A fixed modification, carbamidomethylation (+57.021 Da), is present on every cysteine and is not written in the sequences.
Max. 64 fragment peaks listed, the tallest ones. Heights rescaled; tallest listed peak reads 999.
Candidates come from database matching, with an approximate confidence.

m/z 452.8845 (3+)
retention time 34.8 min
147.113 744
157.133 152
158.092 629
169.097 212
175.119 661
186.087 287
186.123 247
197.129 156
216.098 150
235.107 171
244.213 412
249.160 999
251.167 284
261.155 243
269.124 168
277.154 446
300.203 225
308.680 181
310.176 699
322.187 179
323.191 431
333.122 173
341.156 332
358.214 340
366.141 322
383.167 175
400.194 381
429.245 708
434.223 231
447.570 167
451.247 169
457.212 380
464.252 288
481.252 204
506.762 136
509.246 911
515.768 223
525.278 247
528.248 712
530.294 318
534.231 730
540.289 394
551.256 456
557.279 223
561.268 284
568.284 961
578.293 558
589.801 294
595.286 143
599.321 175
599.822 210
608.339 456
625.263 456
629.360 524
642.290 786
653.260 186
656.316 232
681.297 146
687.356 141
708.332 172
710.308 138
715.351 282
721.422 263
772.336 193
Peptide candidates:
* NERPAFNAM[Oxidation]YK (0.99)
Chemical formula: C59H89N17O18S; Precursor error: +1.8 ppm; Share of listed intensity explained: 37%; Backbone bonds with an ion: 8 of 10; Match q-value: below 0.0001; Protein match: Uncharacterized protein (EHI_167700, C4M7Z1); Position in protein: 342-352
Annotation: 147.113 is y1 | 310.176 is y2 | 457.212 is y3 | 528.248 is y4 | 642.290 is y5 | 557.279 is y9 2+ | 400.194 is b3 | 568.284 is b5 | 715.351 is b6 | 464.252 is y4-CH4SO | 578.293 is y5-CH4SO | 625.263 is y5-NH3 | 772.336 is y6-NH3 | 525.278 is y9-CH4SO 2+ | 383.167 is b3-NH3 | 551.256 is b5-NH3 | 216.098 is a2 | 540.289 is a5 | 687.356 is a6 | 333.122 is internal NAM[Oxidation]

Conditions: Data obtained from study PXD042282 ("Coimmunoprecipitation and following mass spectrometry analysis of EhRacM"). The sample analysed here came from Entamoeba histolytica HM-1:IMSS. Protein digestion was performed with trypsin. Instrument for these spectra: Orbitrap Fusion Lumos.